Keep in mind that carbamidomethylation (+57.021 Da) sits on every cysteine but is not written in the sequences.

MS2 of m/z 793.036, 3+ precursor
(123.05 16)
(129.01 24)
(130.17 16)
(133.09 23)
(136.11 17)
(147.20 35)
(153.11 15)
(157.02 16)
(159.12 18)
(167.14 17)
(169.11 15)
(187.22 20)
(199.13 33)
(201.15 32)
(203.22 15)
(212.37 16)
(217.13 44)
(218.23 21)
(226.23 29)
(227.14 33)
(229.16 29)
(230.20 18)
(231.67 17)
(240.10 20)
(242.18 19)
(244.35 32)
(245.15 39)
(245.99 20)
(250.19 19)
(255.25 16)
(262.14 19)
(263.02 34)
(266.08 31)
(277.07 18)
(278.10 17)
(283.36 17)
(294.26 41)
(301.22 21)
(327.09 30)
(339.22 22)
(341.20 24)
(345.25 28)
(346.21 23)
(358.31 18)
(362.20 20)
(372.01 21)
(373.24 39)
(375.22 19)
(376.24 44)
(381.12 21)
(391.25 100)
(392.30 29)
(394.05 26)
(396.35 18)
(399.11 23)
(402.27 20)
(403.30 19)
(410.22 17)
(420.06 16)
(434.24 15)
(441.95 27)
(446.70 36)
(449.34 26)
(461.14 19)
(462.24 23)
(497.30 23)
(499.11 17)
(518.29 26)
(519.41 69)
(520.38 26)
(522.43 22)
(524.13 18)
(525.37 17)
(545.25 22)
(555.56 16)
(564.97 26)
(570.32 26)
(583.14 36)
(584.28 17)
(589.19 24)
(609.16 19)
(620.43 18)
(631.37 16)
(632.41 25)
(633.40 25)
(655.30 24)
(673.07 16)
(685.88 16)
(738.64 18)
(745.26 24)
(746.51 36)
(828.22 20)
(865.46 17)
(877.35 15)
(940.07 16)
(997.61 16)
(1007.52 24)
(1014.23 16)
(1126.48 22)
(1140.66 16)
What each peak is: 136.11 = immonium Y, 147.20 = y1, 201.15 = a2, 229.16 = b2, 294.26 = y2, 373.24 = y3-H2O or y7++, 376.24 = b3, 391.25 = y3, 392.30 = y3 13C, 462.24 = y4, 519.41 = y5, 520.38 = y5 13C, 620.43 = b11++, 632.41 = y6, 685.88 = b12++, 1007.52 = y9, 1126.48 = b10
Putative peptide: IDM[Oxidation]YADGTQDLMMMIIGAPFK (prob. 0.95)
PTMs: oxidation on M3; Bond coverage: 11 of 20; Observed mass: 2376.086 Da

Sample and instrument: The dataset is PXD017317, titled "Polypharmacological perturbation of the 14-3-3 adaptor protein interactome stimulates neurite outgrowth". Organism(s): Rattus norvegicus. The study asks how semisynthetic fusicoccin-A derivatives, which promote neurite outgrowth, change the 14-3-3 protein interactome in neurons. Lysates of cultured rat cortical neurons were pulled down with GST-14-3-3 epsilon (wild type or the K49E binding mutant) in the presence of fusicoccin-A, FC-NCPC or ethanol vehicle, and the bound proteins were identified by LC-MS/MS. Sample conditions: material: cortical neuron lysate; time: 7 days in vitro; extract: GST-14-3-3 epsilon pull-down. Protease: trypsin. Instrument for these spectra: Orbitrap Fusion. Fragments were measured at unit resolution, so match them within 0.5 m/z.